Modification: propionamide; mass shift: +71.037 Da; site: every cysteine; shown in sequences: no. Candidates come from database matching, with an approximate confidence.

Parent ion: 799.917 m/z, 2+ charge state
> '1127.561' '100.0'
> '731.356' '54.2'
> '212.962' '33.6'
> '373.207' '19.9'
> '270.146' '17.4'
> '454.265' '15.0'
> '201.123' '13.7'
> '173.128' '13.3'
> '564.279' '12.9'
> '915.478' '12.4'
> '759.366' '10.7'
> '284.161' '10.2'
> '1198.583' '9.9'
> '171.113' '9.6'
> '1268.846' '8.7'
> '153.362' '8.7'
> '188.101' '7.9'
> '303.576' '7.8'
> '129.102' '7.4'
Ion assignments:
129.102 → y1-H2O
173.128 → a2
201.123 → b2
270.146 → b3-H2O
373.207 → int TSLA
454.265 → b5-H2O
564.279 → y10²⁺
731.356 → y6
915.478 → y8
1127.561 → y10
1198.583 → y11
What it could be:
1. VTSLAPDALPEEQTK (confidence 0.90)
Modified residues: none
Calculated mass: 1597.8199 Da
Explained intensity: 74%
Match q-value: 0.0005

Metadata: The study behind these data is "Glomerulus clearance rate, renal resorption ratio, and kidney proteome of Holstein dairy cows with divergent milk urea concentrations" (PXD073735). Derived from Bos taurus. Kidney cortex and medulla powder was lysed, separated by SDS-PAGE, and each lane cut into 10 slices for in-gel trypsin digestion. Peptides were run on EASY-nLC 1200 C18 nanoLC with a Q Exactive HF Orbitrap; slice data merged per animal. Recorded for this sample: strain: German Holstein; material: kidney cortex and medulla; medium: total mixed ration, 15% crude protein. The digestion used trypsin. Source instrument: Q Exactive HF.